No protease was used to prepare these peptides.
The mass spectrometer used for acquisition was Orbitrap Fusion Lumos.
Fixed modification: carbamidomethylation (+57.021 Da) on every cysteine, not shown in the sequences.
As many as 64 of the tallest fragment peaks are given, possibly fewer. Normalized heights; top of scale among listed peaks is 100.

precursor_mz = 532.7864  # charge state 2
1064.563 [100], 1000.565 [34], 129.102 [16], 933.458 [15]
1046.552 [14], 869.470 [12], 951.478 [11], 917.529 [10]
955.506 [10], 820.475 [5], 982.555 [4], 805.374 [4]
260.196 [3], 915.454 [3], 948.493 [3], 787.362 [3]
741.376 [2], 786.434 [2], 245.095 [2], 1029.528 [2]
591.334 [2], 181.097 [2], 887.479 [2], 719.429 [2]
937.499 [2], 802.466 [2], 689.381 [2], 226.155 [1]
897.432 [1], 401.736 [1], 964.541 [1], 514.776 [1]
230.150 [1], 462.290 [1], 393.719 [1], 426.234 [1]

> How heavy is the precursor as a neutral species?
First m/z − 1.00728, then × 2: 1063.558 Da.

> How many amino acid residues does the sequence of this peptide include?
Peptide length = 9 residues.

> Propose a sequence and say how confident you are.
M[+15.9949]PTKETTKL, confident, 99%

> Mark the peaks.
prec+ 1064.563
b8-CH4SO+ 869.470
y8+ 917.529
y7+ 820.475
b7+ 805.374
y2+ 260.196
b8-H2O+ 915.454
b7-H2O+ 787.362
b7-CH4SO+ 741.376
b2+ 245.095
y5+ 591.334
b2-CH4SO+ 181.097
y6+ 719.429
y7-H2O+ 802.466
y7-H2O++ 401.736
y4+ 462.290